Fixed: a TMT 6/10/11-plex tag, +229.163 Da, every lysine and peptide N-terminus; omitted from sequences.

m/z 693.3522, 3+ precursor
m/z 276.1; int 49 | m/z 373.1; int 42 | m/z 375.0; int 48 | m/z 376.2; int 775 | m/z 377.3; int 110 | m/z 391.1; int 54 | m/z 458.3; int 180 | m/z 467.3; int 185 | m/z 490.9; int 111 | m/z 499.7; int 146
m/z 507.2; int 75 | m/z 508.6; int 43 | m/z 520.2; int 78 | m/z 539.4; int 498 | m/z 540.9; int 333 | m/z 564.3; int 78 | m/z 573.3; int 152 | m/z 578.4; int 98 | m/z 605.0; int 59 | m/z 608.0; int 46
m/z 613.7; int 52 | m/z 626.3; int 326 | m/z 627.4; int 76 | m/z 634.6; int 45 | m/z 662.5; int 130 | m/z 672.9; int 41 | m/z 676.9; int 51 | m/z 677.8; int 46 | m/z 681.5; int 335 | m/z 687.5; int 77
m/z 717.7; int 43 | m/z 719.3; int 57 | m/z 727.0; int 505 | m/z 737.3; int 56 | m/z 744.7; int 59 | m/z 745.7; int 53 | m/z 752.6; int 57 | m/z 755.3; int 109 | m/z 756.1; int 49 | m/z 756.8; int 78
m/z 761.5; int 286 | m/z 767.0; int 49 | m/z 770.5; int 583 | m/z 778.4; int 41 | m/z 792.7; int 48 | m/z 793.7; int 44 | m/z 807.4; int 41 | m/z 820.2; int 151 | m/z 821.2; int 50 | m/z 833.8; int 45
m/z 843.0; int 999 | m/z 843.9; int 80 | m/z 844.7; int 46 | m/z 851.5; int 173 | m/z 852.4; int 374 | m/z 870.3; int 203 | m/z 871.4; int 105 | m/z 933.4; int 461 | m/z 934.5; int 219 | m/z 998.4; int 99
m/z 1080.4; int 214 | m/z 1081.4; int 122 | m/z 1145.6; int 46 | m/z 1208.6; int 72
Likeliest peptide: YNPDTLFQDESYK
Match confidence: 0.99
Modified residues: only the fixed ones | Chemical formula: C89[13C]8H142N18[15N]2O30 | Precursor error: -3.0 ppm | Cleavages seen: 10 of 12 | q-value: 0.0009 | Protein match: Chromodomain-helicase-DNA-binding protein 8 (CHD8, Q9HCK8)
Matched peaks: b12-18^2+ or y12^2+ 843.0; y1 376.2; b11^2+ 770.5; b10^2+ 727.0; y2 539.4; b6 933.4; b7^2+ 540.9; y3 626.3; b11-18^2+ 761.5; b6 isotope 934.5; b7 1080.4; y5 870.3; b6^2+ 467.3; b6-18^2+ 458.3; y7^2+ 573.3; b5 820.2; y6^2+ 499.7; b9^2+ 662.5; b7 isotope 1081.4; y6-18^2+ 490.9; y1 isotope 377.3; y4 755.3; y5 isotope 871.4; y6 998.4; y3 isotope 627.4; b2 507.2; b8 1208.6; b4 719.3; y4-18 737.3; b5 isotope 821.2; y4 isotope 756.1; y7 1145.6; b10-18^2+ 717.7

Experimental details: Species of origin: Homo sapiens. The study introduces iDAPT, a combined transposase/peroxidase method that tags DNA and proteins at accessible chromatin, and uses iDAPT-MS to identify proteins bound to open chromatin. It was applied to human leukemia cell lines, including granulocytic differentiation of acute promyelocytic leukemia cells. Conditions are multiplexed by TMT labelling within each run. Sample conditions: material: nuclear lysate; extract: streptavidin enrichment of biotin-tagged chromatin proteins. The enzyme used for digestion was trypsin. Measured on LTQ Orbitrap (CID). The fragment scans are low resolution (about ±0.5 m/z).